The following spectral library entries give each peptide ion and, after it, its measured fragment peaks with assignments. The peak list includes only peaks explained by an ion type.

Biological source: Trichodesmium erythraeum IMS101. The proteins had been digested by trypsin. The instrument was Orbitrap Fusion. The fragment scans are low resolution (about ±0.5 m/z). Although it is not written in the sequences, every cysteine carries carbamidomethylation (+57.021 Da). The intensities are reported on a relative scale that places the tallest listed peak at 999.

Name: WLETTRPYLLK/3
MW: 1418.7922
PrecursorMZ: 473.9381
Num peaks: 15
129.13 453 y1-H2O
147.15 621 y1
159.07 999 imm W
187.08 273 y3²⁺
243.16 232 y2-NH3
260.17 375 y2
272.15 432 a2
282.17 534 b2-H2O
300.13 661 b2
445.77 187 y7²⁺
496.24 174 y8²⁺
515.27 210 b8-H2O²⁺
561.26 353 y9²⁺
617.32 538 y10²⁺
991.48 181 y8
Confidence in the match: almost certain

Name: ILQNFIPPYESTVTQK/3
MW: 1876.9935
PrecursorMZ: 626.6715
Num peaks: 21
147.10 194 y1
199.09 154 a2
227.16 189 b2
258.09 142 y2-NH3
355.20 140 b3
376.19 235 y3
475.33 139 y4
526.68 231 y9²⁺
575.75 527 y10²⁺
576.27 348 y5
588.31 323 a5
616.37 199 b5
663.33 246 y6
729.39 135 b6
774.37 235 y7-H2O
792.38 294 y7
793.29 178 y7 M+1
955.42 179 y8
1052.49 999 y9
1149.55 179 y10
1150.47 143 y10 M+1
Confidence in the match: almost certain